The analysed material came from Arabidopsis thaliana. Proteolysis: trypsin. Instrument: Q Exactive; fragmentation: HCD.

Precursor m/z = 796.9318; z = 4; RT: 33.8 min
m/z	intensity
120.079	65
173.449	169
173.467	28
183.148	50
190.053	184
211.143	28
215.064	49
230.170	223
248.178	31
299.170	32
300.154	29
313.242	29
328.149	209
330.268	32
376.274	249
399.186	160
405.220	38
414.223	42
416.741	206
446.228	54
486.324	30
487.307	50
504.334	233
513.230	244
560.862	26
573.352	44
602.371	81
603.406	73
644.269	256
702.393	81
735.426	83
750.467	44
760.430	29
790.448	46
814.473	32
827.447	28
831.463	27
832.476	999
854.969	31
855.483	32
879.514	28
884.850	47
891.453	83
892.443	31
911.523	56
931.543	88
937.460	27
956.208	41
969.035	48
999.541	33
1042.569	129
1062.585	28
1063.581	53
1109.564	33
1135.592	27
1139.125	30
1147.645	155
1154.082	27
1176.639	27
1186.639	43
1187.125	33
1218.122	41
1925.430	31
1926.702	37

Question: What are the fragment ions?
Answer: 120.079: F immonium, 190.053: b1, 230.170: intact tag, 376.274: y1, 446.228: b5^2, 486.324: y2-H2O, 487.307: y2-NH3, 504.334: y2, 573.352: int SQK(tmt), 603.406: y3, 702.393: int ESQK(tmt), 750.467: y4, 790.448: y9^2, 827.447: b5-CH4SO, 854.969: y10^2, 879.514: y5, 891.453: b5, 911.523: y11^2, 956.208: y18^3, 969.035: y12^2, 1042.569: y13^2, 1109.564: y7, 1139.125: y15-NH3^2, 1147.645: y15^2, 1218.122: b16^2

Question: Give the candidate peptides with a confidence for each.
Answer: (ac)-M(ox)ESQK(tmt)PIFDLEK(tmt)LDDEFVQK(tmt) - secure, 99%

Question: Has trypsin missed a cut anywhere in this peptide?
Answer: Yes: after K12 (1 in all).

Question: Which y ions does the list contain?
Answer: y1, y2, y3, y4, y5, y7, y9, y10, y11, y12, y13, y15 and y18.

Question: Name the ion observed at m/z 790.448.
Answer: At m/z 790.448 the ion is y9^2, which denotes the last 9 residues (KLDDEFVQK), charge 2+.